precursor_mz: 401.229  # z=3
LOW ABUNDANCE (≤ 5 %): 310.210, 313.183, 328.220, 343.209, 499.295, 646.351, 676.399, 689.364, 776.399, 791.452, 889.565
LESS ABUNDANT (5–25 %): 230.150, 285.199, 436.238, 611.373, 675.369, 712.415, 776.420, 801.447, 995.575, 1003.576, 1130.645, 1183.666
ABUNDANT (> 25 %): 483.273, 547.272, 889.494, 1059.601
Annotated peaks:
mz,ion
547.272,y(4)
675.369,y(5) +K
776.399,y(6) +T
889.494,y(7) +L
1059.601,y(9) +GL
1130.645,y(10) +A
313.183,b(4)
712.415,y(6)-CH4SO
436.238,y(7)-H2O^2
230.150,int. TK
Candidates:
#1 AAGLLTKPQM(ox)R, probability 99%
Elemental formula: C51H92N16O15S; Intensity explained: 64%; Bonds covered: 6 of 10; Protein: Cytochrome c oxidase subunit 6C (cox6c.S, Q6NTP3); Taxon: Xenopus laevis; Measured neutral mass: 1200.665 Da; Residues the ladder does not order: G3-L4, P8-R11

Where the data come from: Sample origin: Xenopus laevis. Sample details: material: chromatin immunoprecipitate from sperm nuclei replicated in egg extract; extract: formaldehyde cross-linked chromatin immunoprecipitation, in-gel tryptic digest. Protein digestion was performed with trypsin. Analysis was carried out on TripleTOF 4600.